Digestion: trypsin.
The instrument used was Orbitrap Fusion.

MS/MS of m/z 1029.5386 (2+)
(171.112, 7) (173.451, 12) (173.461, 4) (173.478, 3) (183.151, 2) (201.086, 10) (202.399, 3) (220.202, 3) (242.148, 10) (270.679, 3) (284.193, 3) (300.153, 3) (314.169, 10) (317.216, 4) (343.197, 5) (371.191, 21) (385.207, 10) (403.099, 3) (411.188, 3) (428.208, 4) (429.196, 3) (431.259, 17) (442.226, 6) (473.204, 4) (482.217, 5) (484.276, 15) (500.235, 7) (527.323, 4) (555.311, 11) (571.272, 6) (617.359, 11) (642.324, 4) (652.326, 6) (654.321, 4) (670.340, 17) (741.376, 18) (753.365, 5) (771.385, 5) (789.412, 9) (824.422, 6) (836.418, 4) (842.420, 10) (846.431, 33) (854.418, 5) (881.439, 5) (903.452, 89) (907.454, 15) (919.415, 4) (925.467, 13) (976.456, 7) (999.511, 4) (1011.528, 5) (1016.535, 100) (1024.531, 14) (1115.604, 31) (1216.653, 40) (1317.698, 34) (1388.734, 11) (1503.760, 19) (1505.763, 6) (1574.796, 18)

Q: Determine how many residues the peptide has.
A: The peptide has 22 residues.

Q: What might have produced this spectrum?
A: AVAELADATTVIGGGDSVNAVK (prob. 99%)

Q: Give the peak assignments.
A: 1016.535 = y11 | 903.452 = y10 | 1216.653 = y13 | 1317.698 = y14 | 846.431 = y9 | 1115.604 = y12 | 371.191 = b4 | 1503.760 = y16 | 741.376 = b8 | 1574.796 = y17 | 670.340 = b7 | 431.259 = y4 | 484.276 = b5 | 1024.531 = b11-H2O | 925.467 = b10-H2O | 617.359 = y6 | 1388.734 = y15 | 555.311 = b6 | 314.169 = int AEL | 385.207 = int AELA | 242.148 = b3 | 842.420 = b9 | 201.086 = int AE | 789.412 = y8 | 171.112 = b2 | 824.422 = b9-H2O | 652.326 = b7-H2O | 343.197 = a4 | 999.511 = y11-NH3 | 317.216 = y3 | 429.196 = int ELAD | 300.153 = int VAE

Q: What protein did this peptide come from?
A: Phosphoglycerate kinase (pgk, C0CYP0, [Clostridium] asparagiforme), residues 348 to 369.

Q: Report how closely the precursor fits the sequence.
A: The error is -0.7 ppm relative to the theoretical m/z of 1029.5393.